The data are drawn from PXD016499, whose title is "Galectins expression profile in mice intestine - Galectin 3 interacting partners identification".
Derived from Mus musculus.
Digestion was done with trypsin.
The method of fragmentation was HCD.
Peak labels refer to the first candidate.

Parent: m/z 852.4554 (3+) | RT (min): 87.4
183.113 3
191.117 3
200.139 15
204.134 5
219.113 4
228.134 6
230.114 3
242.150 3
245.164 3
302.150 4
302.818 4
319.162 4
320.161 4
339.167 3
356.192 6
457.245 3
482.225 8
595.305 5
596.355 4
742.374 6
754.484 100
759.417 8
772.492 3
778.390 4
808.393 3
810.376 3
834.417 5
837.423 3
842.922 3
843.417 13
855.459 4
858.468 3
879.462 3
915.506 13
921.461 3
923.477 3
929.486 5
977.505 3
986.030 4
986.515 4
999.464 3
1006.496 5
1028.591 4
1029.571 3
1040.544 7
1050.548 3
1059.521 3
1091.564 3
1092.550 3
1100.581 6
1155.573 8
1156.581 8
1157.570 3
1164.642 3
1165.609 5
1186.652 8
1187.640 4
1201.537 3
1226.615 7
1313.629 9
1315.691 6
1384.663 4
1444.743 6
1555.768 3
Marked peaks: 200.14: a2, 228.13: b2, 339.17: b3-NH3, 356.19: b3, 457.25: b4, 596.36: y5, 742.37: y6-NH3, 759.42: y6, 778.39: y14-NH3 2+, 858.47: y7, 915.51: y8, 929.49: y17 2+, 977.51: y18-NH3 2+, 986.03: y18 2+, 1028.59: y9, 1091.56: y20-H2O 2+, 1100.58: y20 2+, 1186.65: y11, 1315.69: y12, 1444.74: y13, 1555.77: y14-NH3
Leading candidate: NLQTQLTALQEEGTLGVYHAQLK
Estimated probability: 99%
Mods: none
Share of listed intensity explained: 30%
Backbone bonds with an ion: 13 of 22
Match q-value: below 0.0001
Source protein: Golgb1 protein (Golgb1, B2RWW2)
Neutral mass: 2554.344 Da
Another precursor seems to contribute: FATASADGQIFIYDGK (2+), giving 204.13: y2, 219.11: b2, 319.16: y3, 320.16: b3, 482.23: y4, 595.31: y5, 855.46: y7, 1040.54: y9, 1155.57: y10, 1313.63: y12